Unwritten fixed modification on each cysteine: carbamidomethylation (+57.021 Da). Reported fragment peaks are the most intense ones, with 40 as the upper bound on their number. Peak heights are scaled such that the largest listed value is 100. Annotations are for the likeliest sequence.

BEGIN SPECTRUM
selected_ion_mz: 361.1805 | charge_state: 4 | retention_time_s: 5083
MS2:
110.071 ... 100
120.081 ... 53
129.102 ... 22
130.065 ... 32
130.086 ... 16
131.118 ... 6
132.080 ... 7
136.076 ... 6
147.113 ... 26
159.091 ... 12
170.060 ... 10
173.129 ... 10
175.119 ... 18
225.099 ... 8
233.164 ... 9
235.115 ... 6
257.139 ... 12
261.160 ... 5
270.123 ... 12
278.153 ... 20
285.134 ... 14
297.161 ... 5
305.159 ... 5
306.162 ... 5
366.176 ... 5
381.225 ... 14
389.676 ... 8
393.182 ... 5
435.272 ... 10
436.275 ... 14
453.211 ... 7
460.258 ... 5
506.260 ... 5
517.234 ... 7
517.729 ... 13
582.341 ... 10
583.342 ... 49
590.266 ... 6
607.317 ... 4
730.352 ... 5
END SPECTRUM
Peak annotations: 110.071 [H immonium]; 120.081 [F immonium]; 129.102 [y1-H2O]; 130.086 [y1-NH3]; 147.113 [y1]; 159.091 [W immonium]; 225.099 [internal HS]; 257.139 [internal FH-CO]; 278.153 [y2]; 285.134 [internal FH]; 366.176 [internal HLD]; 393.182 [y3]; 453.211 [internal SHLD]; 506.260 [y4]; 730.352 [y6]
Peptide call: LQWFHSHLDMK
Match confidence: 99%
Modified residues: none | Theoretical neutral mass: 1440.6972 Da | Precursor error: -3.0 ppm | Explained intensity: 53% | Backbone bonds with an ion: 5 of 10 | Protein: Translation machinery-associated protein 16 (Tma16, Q9CR02) | Taxon: Mus musculus | Observed mass: 1440.693 Da | Residues whose order the peaks leave open: L1-H5, S6-H7

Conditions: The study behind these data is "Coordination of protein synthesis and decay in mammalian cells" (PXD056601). The material is from Mus musculus. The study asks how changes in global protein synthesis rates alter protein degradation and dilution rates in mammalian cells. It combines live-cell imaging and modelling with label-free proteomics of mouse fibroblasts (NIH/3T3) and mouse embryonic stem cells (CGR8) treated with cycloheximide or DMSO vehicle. Digestion enzyme: trypsin. Mass spectrometer: Orbitrap Exploris 480. Fragmentation method: HCD.